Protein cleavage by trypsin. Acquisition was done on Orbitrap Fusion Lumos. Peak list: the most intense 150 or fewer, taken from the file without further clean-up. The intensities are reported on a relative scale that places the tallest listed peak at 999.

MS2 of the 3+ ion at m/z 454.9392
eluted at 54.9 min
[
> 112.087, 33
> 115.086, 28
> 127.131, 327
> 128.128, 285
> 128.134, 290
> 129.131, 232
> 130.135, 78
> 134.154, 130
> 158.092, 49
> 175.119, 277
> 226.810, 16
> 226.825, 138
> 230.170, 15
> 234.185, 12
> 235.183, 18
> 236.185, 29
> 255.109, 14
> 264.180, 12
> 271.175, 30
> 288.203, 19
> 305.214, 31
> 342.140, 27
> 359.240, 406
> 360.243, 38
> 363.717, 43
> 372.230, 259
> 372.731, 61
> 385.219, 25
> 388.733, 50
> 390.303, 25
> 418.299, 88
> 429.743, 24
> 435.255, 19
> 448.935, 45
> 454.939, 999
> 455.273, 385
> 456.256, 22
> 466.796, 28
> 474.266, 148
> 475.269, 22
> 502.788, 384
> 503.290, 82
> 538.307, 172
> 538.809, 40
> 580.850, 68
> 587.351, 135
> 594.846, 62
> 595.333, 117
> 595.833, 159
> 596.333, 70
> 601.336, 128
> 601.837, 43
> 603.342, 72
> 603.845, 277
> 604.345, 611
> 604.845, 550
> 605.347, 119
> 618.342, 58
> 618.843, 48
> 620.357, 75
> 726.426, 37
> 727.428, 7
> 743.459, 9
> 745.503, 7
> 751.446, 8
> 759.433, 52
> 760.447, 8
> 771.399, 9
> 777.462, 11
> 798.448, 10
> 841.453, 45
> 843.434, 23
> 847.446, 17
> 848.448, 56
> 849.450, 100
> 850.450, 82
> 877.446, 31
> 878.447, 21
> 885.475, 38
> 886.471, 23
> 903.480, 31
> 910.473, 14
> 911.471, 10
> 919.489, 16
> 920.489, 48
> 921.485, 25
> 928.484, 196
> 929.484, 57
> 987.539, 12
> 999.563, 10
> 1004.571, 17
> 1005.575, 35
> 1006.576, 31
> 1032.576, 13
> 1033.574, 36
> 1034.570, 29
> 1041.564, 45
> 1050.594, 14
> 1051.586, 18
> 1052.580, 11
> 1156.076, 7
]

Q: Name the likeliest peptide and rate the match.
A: [+304.2071]-LSDRLDAIR (prob. 0.99)

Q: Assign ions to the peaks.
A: 112.087 -> imm. R-NH3 | 127.131 -> reporter ion | 128.128 -> reporter ion | 128.134 -> reporter ion | 129.131 -> reporter ion | 130.135 -> reporter ion | 134.154 -> reporter ion | 158.092 -> y1-NH3 | 175.119 -> y1 | 271.175 -> y2-NH3 | 288.203 -> y2 | 305.214 -> whole tag | 359.240 -> y3 | 360.243 -> y3 isotope | 363.717 -> y6-NH3 2+ | 372.230 -> y6 2+ | 372.731 -> y6 2+ isotope | 385.219 -> int. DRL | 388.733 -> b4 2+ | 390.303 -> a1 | 418.299 -> b1 | 429.743 -> y7 2+ | 448.935 -> precursor-H2O 3+ | 454.939 -> precursor 3+ | 455.273 -> precursor 3+ isotope | 456.256 -> y4-H2O | 474.266 -> y4 | 475.269 -> y4 isotope | 502.788 -> b6 2+ | 503.290 -> b6 2+ isotope | 538.307 -> b7 2+ | 538.809 -> b7 2+ isotope | 587.351 -> y5 | 594.846 -> b8 2+ | 620.357 -> b3 | 726.426 -> y6-NH3 | 727.428 -> y6-NH3 isotope | 759.433 -> b4-NH3 | 841.453 -> y7-NH3 | 928.484 -> y8-NH3 | 929.484 -> y8-NH3 isotope | 987.539 -> b6-NH3 | 1004.571 -> b6

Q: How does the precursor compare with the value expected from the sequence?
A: The error is +0.5 ppm, given a calculated m/z of 454.9390.

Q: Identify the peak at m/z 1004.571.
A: The peak at m/z 1004.571 is assigned to b6, which represents the first 6 residues (LSDRLD), charge 1+.

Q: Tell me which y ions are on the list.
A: y1, y2, y3, y4, y5, y6 and y7.